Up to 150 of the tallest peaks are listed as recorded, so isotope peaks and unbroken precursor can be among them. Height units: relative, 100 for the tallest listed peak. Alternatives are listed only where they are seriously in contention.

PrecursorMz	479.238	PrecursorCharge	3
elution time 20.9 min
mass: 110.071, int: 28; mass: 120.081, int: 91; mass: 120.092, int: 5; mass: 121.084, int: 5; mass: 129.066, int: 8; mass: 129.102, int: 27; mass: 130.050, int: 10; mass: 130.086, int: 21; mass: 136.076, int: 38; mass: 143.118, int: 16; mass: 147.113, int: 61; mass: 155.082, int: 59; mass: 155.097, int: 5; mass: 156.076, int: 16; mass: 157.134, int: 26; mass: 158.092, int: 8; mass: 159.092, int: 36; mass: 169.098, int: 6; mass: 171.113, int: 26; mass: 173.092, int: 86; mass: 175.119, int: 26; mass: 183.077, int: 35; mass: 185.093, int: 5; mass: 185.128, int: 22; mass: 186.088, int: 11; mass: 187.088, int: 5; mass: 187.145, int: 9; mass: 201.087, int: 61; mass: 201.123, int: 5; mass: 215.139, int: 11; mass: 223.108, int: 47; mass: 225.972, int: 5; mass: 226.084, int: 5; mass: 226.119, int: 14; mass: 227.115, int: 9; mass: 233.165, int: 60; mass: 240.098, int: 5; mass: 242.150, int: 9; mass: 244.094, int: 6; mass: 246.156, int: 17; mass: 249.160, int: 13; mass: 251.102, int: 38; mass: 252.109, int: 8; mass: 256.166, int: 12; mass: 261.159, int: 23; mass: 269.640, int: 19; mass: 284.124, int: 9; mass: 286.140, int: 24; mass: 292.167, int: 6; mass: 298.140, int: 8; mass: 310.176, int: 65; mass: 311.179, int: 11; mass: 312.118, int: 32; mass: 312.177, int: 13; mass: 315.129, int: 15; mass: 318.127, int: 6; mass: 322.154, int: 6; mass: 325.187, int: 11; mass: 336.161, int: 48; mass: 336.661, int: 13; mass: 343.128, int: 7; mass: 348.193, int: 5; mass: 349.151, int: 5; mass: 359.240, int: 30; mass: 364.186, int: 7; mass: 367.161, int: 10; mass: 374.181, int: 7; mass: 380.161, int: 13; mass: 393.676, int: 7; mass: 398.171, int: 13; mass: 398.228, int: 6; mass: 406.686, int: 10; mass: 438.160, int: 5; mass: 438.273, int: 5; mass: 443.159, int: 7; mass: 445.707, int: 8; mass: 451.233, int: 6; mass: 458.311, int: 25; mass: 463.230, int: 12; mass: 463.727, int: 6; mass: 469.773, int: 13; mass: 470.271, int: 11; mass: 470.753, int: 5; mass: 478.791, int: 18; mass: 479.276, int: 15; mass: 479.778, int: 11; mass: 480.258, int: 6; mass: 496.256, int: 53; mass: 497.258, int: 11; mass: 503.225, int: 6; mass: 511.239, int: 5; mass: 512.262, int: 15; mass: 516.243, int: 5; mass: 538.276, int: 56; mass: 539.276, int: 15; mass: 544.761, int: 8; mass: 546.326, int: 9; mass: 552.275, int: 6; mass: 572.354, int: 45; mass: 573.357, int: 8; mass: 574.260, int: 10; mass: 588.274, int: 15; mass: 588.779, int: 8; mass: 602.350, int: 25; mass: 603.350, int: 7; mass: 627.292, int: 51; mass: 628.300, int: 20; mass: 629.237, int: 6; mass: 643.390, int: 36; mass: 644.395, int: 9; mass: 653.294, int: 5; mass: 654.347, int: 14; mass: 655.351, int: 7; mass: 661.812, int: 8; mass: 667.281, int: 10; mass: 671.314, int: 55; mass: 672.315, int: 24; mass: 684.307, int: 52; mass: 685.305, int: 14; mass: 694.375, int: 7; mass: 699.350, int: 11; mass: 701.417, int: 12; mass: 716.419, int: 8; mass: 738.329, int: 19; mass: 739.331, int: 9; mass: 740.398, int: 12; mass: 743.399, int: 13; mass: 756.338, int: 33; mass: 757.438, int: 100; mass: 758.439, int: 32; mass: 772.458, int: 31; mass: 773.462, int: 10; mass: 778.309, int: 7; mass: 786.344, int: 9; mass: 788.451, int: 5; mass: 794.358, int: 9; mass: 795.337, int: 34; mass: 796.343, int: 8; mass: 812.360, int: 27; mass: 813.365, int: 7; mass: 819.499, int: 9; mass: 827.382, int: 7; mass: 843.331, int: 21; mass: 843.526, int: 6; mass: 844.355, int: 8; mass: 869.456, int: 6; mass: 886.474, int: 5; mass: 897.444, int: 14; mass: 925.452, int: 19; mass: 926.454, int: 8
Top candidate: LFSYIQGN[Deamidated]NHNK (50%); or LFSYIQGNNHN[Deamidated]K (40%); or LFSYIQGNN[Deamidated]HNK (5%)
Same sequence; the site is what is uncertain.
Protein: Heme binding protein 2 (hebp2, A0A8D3BK09); Protein's organism: Scophthalmus maximus; Observed mass: 1434.692 Da
Ions assigned for the first candidate:
* 120.081 = immonium F
* 147.113 = y1+
* 233.165 = a2+
* 684.307 = y6+
* 627.292 = y5+
* 136.076 = immonium Y
* 795.337 = y7-NH3+
* 110.071 = immonium H
* 812.360 = y7+
* 129.102 = y1-H2O+
* 261.159 = b2+
* 130.086 = y1-NH3+
* 628.300 = y5+ M+1
* 925.452 = y8+
* 588.274 = b10++
* 512.262 = y4+
* 685.305 = y6+ M+1
* 398.171 = y7-NH3++
* 463.230 = y8++
* 406.686 = y7++
* 667.281 = y6-NH3+
* 661.812 = y11++
* 926.454 = y8+ M+1
* 796.343 = y7-NH3+ M+1
* 544.761 = y9++
* 588.779 = b10++ M+1
* 813.365 = y7+ M+1
* 364.186 = SYI internal
* 463.727 = y8++ M+1
* 121.084 = immonium F M+1
* 348.193 = b3+
* 653.294 = y11-NH3++

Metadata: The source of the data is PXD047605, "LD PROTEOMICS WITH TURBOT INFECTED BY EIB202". This sample is of Scophthalmus maximus origin. The sample: material: liver lipid droplets; time: 48 hours post-injection; treatment: PBS injection (control). Proteins were subjected to digestion with trypsin. The instrument was Q Exactive HF, and the fragmentation method was HCD.